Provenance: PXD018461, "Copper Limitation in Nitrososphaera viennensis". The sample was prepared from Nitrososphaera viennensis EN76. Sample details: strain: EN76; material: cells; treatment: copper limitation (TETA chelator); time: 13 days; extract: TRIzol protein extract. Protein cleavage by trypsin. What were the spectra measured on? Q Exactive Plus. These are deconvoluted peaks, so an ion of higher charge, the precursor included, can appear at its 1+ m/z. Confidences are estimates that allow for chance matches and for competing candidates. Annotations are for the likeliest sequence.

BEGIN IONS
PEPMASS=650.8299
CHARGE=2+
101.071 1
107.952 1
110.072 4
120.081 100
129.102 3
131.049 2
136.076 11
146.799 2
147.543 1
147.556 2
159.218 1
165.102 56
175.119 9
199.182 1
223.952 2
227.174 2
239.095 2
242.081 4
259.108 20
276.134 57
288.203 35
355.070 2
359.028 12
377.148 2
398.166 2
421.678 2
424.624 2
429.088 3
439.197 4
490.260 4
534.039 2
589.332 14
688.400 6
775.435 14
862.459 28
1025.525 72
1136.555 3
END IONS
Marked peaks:
y1 +R 175.12
y2 +I 288.20
y4 +SD 490.26
y5 +V 589.33
y6 +V 688.40
y7 +S 775.44
y8 +S 862.46
y9 +Y 1025.53
b2 +FQ 276.13
b3 +Y 439.20
y10-NH3 1136.56
b2-NH3 259.11
imm Q 101.07
imm F 120.08
imm Y 136.08
ID: FQYSSVVSDIR (confidence 99%)
Modifications: none
Formula: C58H89N15O19
Theoretical neutral mass: 1299.6459 Da
Intensity explained: 78%
Backbone bonds with an ion: 8 of 10
Source protein: Uncharacterized protein (NVIE_004900, A0A060HH52)
Position in protein: 168-178
Species: Nitrososphaera viennensis